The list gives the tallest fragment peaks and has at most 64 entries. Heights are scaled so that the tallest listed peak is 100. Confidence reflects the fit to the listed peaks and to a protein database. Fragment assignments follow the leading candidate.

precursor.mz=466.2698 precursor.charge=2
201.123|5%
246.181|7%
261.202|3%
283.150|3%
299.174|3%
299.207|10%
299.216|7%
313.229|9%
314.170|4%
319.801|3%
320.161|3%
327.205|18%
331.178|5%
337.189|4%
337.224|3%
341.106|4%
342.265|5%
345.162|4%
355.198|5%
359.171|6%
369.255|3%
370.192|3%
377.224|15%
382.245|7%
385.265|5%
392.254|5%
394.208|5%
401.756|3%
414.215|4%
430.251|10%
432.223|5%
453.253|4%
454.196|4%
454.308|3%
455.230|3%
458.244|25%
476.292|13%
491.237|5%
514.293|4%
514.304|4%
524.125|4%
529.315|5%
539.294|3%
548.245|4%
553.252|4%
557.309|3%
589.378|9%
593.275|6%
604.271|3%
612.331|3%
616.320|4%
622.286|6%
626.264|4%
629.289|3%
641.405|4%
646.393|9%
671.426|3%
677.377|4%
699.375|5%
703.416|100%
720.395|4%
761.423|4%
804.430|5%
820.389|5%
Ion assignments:
246.181 y2
377.224 y3
476.292 y4
589.378 y5
646.393 y6
703.416 y7
201.123 a2
327.205 internal GGLV
Suggested sequence: DLGGLVMVK (confidence 99%)
Calculated monoisotopic mass: 930.5208 Da
Error: +4.5 ppm
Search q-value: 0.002
Protein match: Nicotinate-nucleotide pyrophosphorylase [carboxylating] (QPRT, Q15274)
Position in protein: 163-171
Species: Homo sapiens
Residues whose order the peaks leave open: D1-L2, V8-K9

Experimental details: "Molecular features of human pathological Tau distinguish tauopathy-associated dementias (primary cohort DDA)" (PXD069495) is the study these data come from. The sample comes from Homo sapiens. Digested with trypsin. Source instrument: timsTOF Pro.